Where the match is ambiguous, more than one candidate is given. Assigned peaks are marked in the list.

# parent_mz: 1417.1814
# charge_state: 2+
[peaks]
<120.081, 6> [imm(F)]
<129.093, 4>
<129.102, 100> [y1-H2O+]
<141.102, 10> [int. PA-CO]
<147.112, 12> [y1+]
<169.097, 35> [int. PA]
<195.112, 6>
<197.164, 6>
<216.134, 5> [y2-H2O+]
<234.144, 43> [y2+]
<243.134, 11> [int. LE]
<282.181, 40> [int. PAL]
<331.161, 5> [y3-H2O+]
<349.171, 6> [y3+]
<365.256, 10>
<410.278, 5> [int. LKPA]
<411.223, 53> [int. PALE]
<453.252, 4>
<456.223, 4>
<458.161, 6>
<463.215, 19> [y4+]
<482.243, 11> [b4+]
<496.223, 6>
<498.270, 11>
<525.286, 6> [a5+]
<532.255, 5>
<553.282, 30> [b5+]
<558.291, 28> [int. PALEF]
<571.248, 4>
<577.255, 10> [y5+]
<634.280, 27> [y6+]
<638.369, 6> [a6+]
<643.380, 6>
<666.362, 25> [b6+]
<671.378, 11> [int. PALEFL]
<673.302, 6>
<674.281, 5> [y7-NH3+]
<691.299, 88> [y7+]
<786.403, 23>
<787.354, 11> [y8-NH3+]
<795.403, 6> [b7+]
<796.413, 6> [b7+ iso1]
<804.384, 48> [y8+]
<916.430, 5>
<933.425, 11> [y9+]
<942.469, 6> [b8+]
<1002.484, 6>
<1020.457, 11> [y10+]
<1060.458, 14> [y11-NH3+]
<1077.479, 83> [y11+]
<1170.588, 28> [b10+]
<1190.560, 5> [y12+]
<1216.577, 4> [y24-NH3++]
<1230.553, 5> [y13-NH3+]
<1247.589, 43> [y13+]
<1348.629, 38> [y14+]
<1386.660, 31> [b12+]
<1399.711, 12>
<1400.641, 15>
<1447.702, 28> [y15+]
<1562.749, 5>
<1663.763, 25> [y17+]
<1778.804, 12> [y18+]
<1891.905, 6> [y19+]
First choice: C[+39.9949]LKPALEFLDTDVTGIGSELGGNNDSK
Match confidence: 70%
Close rivals: something else, 30%
Precursor neutral mass: 2832.348 Da

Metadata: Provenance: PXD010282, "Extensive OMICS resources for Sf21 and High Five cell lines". Species listed for the study: Spodoptera frugiperda and Trichoplusia ni. Experimental condition: strain: Sf21; material: cells; extract: tryptic peptides, high pH reversed-phase prefractionated; method: MaxQuant Andromeda peak list, HCD FTMS. Protein cleavage by trypsin. Charge deconvolution was applied to those fragments whose charge was readable.